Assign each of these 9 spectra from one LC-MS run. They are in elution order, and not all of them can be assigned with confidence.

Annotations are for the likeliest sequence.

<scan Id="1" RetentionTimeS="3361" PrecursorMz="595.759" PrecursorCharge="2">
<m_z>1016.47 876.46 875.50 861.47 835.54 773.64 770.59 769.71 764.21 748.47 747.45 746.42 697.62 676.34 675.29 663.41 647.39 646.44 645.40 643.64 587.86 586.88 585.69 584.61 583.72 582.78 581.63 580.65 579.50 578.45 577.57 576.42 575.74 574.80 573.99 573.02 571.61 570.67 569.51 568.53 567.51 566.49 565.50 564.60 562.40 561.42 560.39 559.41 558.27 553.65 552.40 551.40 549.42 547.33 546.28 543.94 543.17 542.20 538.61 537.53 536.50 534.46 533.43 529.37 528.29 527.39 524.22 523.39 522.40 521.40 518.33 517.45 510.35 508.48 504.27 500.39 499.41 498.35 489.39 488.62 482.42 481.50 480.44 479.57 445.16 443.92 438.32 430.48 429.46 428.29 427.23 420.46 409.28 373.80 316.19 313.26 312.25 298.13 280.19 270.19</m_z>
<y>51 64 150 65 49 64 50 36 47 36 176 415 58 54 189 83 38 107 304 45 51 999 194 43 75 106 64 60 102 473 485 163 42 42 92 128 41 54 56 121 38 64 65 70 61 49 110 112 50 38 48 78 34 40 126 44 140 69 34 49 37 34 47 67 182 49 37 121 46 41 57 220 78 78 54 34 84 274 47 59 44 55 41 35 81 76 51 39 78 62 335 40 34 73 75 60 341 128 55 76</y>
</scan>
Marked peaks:
b3-H2O: 298.13
y2: 312.25
b3: 316.19
y3-H2O: 409.28
y3: 427.23
y3 isotope: 428.29
b4: 445.16
y4: 498.35
y4 isotope: 499.41
y9(2+): 517.45
b5-H2O: 528.29
b5-H2O isotope: 529.37
b5: 546.28
b5 isotope: 547.33
parent-H2O(2+): 586.88
y5: 645.40
y5 isotope: 646.44
b6-H2O: 675.29
b6-H2O isotope: 676.34
y6: 746.42
y6 isotope: 747.45
b8-H2O: 861.47
y7: 875.50
y7 isotope: 876.46
Possible peptides:
1. [+27.9949]-EGTETFADHR - 0.90
Protein match: Talin-1 (TLN1, Q9Y490)
Protein positions: 2007-2016
Organism: Homo sapiens

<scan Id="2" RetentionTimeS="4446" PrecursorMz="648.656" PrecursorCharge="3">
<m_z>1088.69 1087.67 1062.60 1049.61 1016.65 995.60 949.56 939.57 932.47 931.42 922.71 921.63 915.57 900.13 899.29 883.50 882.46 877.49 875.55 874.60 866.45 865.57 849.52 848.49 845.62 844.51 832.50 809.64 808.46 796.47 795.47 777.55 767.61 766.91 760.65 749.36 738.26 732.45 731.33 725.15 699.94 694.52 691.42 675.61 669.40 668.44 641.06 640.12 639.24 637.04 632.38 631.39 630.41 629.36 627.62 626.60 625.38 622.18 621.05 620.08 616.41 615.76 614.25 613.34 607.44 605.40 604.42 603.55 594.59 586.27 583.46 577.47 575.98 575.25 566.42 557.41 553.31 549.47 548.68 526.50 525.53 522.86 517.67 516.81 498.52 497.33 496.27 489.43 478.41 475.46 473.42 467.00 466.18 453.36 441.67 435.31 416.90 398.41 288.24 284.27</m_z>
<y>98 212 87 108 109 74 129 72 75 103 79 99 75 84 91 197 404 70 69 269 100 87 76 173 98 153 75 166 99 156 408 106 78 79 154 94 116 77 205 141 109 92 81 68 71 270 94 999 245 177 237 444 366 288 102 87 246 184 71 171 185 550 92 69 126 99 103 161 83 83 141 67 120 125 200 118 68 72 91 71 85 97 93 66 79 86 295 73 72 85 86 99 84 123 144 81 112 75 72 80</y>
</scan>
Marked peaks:
y2: 284.27
y7(2+): 398.41
b9(2+): 475.46
y9-H2O(2+): 489.43
y4: 496.27
y4 isotope: 497.33
b11(2+): 575.25
y17(3+): 615.76
y5: 625.38
b14(2+): 725.15
b7-H2O: 731.33
b7-H2O isotope: 732.45
b7: 749.36
y14(2+) or y7-H2O: 777.55
y7: 795.47
y7 isotope: 796.47
b8: 848.49
b8 isotope: 849.52
y16(2+): 874.60
y8: 882.46
y8 isotope: 883.50
b9: 949.56
y9: 995.60
b10: 1062.60
Possible peptides:
1. VPGHE[+57.0215]DGVTISGLEPDHK - 0.35
2. VPGH[+57.0215]EDGVTISGLEPDHK - 0.20
3. VPGHED[+57.0215]GVTISGLEPDHK - 0.20
4. something else - 0.25
Localization is not certain.

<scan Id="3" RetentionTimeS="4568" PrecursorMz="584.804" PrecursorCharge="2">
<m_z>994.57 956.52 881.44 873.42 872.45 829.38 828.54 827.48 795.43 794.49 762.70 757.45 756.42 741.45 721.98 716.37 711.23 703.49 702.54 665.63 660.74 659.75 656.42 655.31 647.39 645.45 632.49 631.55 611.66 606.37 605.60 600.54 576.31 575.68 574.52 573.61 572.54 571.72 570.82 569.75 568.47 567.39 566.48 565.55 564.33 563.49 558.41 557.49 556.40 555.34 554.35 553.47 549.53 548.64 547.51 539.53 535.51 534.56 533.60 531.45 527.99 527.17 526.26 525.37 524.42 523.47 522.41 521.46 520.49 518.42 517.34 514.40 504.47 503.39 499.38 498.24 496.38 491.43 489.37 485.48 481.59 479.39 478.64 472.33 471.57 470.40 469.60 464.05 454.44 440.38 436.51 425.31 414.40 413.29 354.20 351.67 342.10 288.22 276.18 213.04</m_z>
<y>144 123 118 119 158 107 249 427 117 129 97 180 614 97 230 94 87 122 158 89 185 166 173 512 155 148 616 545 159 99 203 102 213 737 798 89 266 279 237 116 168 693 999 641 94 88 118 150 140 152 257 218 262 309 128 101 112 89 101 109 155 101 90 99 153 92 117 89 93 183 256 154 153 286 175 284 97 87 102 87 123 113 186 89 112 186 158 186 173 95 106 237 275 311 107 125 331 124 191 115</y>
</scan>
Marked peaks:
y2: 288.22
b3: 342.10
b4: 413.29
y3: 425.31
y4: 554.35
y5: 655.31
y5 isotope: 656.42
y6: 756.42
y6 isotope: 757.45
y7: 827.48
y7 isotope: 828.54
b8: 881.44
y8: 956.52
b9: 994.57
Possible peptides:
1. [+27.9949]-ALEATTEHIR - 0.75
2. something else - 0.25

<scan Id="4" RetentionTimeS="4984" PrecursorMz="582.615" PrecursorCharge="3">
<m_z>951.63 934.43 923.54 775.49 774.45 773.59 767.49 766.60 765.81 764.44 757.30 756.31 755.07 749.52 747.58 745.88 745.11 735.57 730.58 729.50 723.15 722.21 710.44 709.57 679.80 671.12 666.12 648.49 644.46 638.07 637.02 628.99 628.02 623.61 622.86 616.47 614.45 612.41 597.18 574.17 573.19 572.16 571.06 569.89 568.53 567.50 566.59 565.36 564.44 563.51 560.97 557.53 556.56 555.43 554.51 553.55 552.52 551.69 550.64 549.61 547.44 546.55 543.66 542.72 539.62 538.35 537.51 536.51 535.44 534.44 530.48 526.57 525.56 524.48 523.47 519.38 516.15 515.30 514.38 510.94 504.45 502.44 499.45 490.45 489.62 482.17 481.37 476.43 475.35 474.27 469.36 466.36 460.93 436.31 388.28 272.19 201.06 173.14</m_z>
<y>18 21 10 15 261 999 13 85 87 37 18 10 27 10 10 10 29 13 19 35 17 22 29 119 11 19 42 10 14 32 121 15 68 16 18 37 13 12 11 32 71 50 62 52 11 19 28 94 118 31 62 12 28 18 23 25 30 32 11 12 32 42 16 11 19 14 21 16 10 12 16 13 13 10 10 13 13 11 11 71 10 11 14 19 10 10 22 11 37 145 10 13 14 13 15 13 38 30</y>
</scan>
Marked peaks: none made
Possible peptides: no reliable match

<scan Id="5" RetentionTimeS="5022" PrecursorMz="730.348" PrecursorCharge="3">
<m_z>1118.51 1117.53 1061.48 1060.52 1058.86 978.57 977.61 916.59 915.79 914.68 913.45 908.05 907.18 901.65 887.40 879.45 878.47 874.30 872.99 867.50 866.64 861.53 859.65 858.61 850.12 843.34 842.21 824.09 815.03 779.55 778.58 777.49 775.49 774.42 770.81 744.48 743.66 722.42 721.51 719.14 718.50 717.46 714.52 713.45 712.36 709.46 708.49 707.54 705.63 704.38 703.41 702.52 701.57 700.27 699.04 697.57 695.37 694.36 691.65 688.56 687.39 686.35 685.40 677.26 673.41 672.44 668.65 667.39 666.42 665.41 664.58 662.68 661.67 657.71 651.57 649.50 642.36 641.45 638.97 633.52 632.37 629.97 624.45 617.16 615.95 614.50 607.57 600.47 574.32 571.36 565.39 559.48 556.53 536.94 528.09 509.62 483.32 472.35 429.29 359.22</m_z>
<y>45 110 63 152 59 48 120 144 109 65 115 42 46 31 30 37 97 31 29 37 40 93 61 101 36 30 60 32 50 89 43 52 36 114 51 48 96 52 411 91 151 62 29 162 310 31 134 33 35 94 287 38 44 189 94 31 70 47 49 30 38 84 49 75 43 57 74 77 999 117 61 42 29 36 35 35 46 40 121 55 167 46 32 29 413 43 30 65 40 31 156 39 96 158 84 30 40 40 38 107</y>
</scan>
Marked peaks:
y3: 359.22
y4: 472.35
y10(2+): 536.94
y11(2+): 565.39
y5: 632.37
y5 isotope: 633.52
y12(2+): 638.97
y6-H2O: 685.40
y6-NH3: 686.35
y6-NH3 isotope: 687.39
y6: 703.41
y6 isotope: 704.38
b14(2+): 708.49
y7: 774.42
y7 isotope: 775.49
b16(2+): 779.55
y17(2+): 858.61
y8: 861.53
b9: 913.45
b10: 1060.52
b10 isotope: 1061.48
b11: 1117.53
b11 isotope: 1118.51
Possible peptides:
1. VSC[+71.0371]ISSHGAFGPNSAAC[+57.0215]LPSR - 0.70
2. something else - 0.30

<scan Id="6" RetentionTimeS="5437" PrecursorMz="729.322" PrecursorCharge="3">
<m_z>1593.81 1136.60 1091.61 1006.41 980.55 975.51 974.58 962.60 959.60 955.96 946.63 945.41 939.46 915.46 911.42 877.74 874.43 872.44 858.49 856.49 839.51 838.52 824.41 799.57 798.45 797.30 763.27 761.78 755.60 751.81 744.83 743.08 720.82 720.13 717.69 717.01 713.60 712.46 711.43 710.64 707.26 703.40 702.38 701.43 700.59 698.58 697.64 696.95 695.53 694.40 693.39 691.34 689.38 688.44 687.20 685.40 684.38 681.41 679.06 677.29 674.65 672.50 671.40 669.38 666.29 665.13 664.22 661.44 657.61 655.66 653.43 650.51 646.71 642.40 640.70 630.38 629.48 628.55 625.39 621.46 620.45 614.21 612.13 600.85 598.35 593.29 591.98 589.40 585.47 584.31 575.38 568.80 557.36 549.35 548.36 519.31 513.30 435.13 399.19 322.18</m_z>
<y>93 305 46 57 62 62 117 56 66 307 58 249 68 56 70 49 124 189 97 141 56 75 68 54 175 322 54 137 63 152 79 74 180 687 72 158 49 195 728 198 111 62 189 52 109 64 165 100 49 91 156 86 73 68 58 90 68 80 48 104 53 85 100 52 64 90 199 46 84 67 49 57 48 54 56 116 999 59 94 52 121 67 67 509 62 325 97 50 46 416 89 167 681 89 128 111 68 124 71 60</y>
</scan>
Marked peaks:
y5-H2O: 575.38
b5: 589.40
y5: 593.29
y10(2+): 614.21
y11(2+): 657.61
y6: 664.22
y6 isotope: 665.13
b6-H2O: 684.38
b6: 702.38
b6 isotope: 703.40
y13(2+): 743.08
b13(2+): 761.78
b14(2+): 797.30
y7: 824.41
b8: 872.44
b16(2+): 874.43
y8: 939.46
b17(2+): 955.96
b9: 959.60
b14: 1593.81
Possible peptides:
1. C[+71.0371]PPGYIGLSC[+57.0215]QDC[+57.0215]APGYTR - 0.35
2. something else - 0.65

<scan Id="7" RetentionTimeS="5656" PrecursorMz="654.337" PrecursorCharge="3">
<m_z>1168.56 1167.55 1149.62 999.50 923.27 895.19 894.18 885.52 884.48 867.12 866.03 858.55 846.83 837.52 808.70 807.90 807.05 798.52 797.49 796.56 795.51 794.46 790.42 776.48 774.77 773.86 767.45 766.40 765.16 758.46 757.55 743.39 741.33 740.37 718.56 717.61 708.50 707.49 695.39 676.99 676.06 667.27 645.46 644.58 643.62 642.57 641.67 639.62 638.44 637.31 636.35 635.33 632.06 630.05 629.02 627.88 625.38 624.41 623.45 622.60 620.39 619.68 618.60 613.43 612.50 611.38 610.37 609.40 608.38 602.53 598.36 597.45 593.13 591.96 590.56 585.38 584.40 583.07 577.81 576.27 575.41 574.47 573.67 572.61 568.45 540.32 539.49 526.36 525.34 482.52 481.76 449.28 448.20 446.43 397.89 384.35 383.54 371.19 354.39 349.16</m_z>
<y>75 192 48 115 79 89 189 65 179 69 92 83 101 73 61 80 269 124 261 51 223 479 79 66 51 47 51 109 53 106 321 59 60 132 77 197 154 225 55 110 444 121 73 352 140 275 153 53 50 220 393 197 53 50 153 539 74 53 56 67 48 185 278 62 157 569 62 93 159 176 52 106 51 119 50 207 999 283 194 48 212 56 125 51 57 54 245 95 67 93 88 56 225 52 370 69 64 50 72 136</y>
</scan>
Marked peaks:
y2: 349.16
b7(2+): 397.89
b8(2+): 446.43
y3: 448.20
y3 isotope: 449.28
b9(2+): 481.76
b10(2+): 539.49
b11(2+): 583.07
y10(2+): 584.40
b12-H2O(2+): 602.53
b5: 608.38
y4 or b12(2+): 611.38
y11(2+): 627.88
b13(2+): 676.06
b6: 707.49
y5: 740.37
b14(2+): 757.55
b7-H2O: 776.48
b7: 794.46
b7 isotope: 795.51
y6: 797.49
y6 isotope: 798.52
b15(2+): 807.05
y15(2+): 846.83
y7: 884.48
y7 isotope: 885.52
b16(2+): 894.18
y8: 999.50
y10: 1167.55
y10 isotope: 1168.56
Possible peptides:
1. LRLPQVSPADSGEYVC[+71.0371]R - 0.75
2. something else - 0.25

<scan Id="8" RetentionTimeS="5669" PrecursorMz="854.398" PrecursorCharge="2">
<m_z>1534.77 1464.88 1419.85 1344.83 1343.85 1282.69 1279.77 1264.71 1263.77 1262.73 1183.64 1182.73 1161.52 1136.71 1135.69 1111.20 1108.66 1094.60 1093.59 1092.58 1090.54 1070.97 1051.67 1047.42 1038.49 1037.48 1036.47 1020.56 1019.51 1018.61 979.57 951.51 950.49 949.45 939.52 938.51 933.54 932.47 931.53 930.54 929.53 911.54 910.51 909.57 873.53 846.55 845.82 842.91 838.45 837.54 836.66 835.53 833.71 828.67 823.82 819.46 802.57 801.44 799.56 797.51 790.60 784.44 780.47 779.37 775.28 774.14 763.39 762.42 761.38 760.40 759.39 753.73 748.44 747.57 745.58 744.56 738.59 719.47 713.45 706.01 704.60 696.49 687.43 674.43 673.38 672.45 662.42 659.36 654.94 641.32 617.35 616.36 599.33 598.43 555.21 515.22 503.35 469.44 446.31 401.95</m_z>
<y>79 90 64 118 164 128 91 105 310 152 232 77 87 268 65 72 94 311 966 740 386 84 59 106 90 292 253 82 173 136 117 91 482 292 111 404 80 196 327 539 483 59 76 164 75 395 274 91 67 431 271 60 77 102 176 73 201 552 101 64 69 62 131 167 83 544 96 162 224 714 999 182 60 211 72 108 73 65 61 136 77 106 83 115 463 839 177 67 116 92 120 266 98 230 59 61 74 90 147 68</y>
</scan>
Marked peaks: none made
Possible peptides: unidentified

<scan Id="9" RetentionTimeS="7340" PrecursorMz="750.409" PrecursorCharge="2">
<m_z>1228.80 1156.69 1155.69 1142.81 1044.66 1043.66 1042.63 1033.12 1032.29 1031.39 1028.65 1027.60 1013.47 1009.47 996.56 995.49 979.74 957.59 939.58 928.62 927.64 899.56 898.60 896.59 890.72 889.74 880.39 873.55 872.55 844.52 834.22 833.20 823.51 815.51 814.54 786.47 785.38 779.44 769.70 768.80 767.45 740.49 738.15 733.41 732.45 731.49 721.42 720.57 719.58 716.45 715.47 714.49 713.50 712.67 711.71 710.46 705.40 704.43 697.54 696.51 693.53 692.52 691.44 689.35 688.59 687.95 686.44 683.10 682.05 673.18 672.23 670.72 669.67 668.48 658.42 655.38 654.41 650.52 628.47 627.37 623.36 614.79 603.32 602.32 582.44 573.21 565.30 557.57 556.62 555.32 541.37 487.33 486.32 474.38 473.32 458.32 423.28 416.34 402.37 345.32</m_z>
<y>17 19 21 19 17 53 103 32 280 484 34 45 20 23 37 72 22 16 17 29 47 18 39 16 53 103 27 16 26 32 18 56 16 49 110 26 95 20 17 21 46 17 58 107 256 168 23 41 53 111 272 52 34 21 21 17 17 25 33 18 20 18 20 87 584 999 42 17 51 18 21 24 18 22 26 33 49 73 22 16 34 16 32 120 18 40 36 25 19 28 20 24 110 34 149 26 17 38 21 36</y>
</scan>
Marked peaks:
y3: 345.32
y4: 416.34
b4: 458.32
y5: 473.32
y5 isotope: 474.38
b5-H2O: 555.32
b5: 573.21
y6: 602.32
y6 isotope: 603.32
a6: 658.42
b6: 686.44
y7: 715.47
y7 isotope: 716.45
b7-H2O: 767.45
b7: 785.38
b7 isotope: 786.47
y8: 814.54
y8 isotope: 815.51
b8: 898.60
b8 isotope: 899.56
y9: 927.64
y9 isotope: 928.62
b9-H2O: 1009.47
b9: 1027.60
b9 isotope: 1028.65
y10: 1042.63
y10 isotope: 1043.66
b11: 1155.69
b11 isotope: 1156.69
Possible peptides:
1. LSAE[+57.0215]DLVLEGAGLR - 0.85
2. something else - 0.15
Protein match: Laminin subunit gamma-1 (LAMC1, P11047)
Protein positions: 590-603
Organism: Homo sapiens

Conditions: Material from Homo sapiens was analysed. Experimental condition: material: carotid atherosclerotic plaque tissue; clinical group: carotid atherosclerosis; method: SDS-PAGE in-gel tryptic digest, label-free LC-MS/MS; fraction: gel band 1. Enzymatic digestion was performed using trypsin. Fragmentation mode: CID. MS2 resolution: low (0.5 m/z tolerance).